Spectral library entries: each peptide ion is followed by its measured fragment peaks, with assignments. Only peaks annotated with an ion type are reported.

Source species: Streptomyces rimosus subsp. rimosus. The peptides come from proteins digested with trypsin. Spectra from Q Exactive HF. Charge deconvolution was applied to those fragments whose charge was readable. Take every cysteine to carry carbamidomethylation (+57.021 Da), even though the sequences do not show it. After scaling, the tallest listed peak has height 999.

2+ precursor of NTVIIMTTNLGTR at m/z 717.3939
104.054;42 immonium M
173.129;59 internal-TV-CO
175.120;164 y1
185.166;113 internal-VI-CO
188.104;136 a2
198.088;240 b2-H2O
199.181;85 internal-II-CO
201.124;96 internal-TV
213.161;112 internal-VI
216.099;438 b2
227.177;43 internal-II
228.135;91 internal-NL
285.157;47 internal-NLG
287.173;121 a3
297.157;365 b3-H2O
315.167;556 b3
333.188;70 y3
428.252;231 b4
560.315;87 y5
661.364;146 y6
762.412;373 y7
875.444;64 y8-H2O
893.453;768 y8
988.523;66 b9
1006.538;999 y9
1119.623;840 y10
1218.691;196 y11
Match confidence: confident, 99%

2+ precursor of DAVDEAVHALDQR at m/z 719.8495
101.072;81 immonium Q
110.072;193 immonium H
143.119;84 internal-AV-CO
159.077;133 a2
171.114;74 internal-AV
175.120;287 y1
187.072;326 b2
215.103;50 internal-VD
245.078;77 internal-DE
286.141;154 b3
303.179;999 y2
316.115;123 internal-DEA
401.168;88 b4
415.185;66 internal-AVDE
418.205;75 y3
437.215;127 internal-EAVH
519.774;67 y9(2+)
531.290;91 y4
601.241;152 b6
602.329;341 y5
700.314;44 b7
739.387;905 y6
837.373;72 b8
838.459;293 y7
908.411;46 b9
1020.529;67 y9-H2O
1021.512;55 b10
1038.535;152 y9
1136.524;177 b11
1153.562;519 y10
1252.628;104 y11
1323.667;62 y12
Match confidence: confident, 99%

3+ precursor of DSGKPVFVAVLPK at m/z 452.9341
120.081;999 immonium F
129.103;640 y1-H2O
130.087;113 y1-NH3
147.113;244 y1
175.071;72 a2
226.156;173 y2-H2O
244.166;719 y2
344.199;87 internal-PVF
357.253;158 y3
456.320;119 y4
514.301;100 internal-PVFVA
527.355;379 y5
584.301;89 b6
713.352;71 b7-H2O
731.367;178 b7
Match confidence: confident, 99%

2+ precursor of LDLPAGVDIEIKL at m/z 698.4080
102.056;55 immonium E
201.124;218 a2
226.119;119 internal-PAG
229.119;548 b2
242.187;103 y2-H2O
260.197;361 y2
272.125;52 internal-GVD
325.188;130 internal-PAGV
342.204;73 b3
358.163;116 internal-DIE
373.282;115 y3
397.210;45 internal-DLPA
440.215;273 internal-PAGVD
484.319;42 y4-H2O
502.326;67 y4
553.300;138 internal-PAGVDI
615.409;82 y5
730.437;106 y6
886.527;240 y8
957.564;244 y9
1036.602;49 y10-H2O
1054.617;999 y10
1167.707;49 y11
Match confidence: confident, 99%